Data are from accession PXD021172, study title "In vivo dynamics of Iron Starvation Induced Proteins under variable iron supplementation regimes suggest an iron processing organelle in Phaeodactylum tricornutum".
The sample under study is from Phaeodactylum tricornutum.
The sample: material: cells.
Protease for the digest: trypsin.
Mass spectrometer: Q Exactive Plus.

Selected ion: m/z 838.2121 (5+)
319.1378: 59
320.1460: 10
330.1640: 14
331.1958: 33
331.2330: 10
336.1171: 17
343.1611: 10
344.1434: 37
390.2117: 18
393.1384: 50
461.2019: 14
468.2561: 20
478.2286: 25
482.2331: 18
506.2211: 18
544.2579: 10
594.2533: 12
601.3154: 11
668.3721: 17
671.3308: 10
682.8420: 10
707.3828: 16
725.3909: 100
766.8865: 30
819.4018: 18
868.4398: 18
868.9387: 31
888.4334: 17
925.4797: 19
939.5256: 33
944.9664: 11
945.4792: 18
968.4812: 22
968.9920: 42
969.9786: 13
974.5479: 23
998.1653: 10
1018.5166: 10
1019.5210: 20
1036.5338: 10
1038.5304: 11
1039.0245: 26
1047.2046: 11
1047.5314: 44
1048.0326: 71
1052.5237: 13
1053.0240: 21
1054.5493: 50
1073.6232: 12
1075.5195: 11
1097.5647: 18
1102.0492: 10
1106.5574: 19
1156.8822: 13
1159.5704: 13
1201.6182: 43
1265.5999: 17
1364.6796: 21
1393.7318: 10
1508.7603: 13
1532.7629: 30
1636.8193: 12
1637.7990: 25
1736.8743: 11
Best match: GGYDLDVSELFDGNNKFIADKLAGDPAYFDTLGTVHSPK
How sure: high
Modifications: none; Chemical formula: C189H280N46O62; Theoretical neutral mass: 4186.0171 Da; Precursor mass error: +1.7 ppm; Explained intensity: 46%; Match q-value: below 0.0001
Identified fragments: {"330.1640": "internal SEL", "331.1958": "y3", "336.1171": "internal GYD", "344.1434": "internal DLD", "390.2117": "internal NKF", "393.1384": "b4", "468.2561": "y4", "478.2286": "a5", "506.2211": "b5", "594.2533": "internal PAYFD", "601.3154": "y11^2+", "668.3721": "y6", "682.8420": "y12^2+", "707.3828": "y7-H2O", "725.3909": "y7", "766.8865": "y14^2+", "888.4334": "y17^2+", "939.5256": "y9", "944.9664": "y18^2+", "1036.5338": "y10-H2O", "1054.5493": "y10", "1102.0492": "y21^2+", "1201.6182": "y11", "1364.6796": "y12", "1532.7629": "y14"}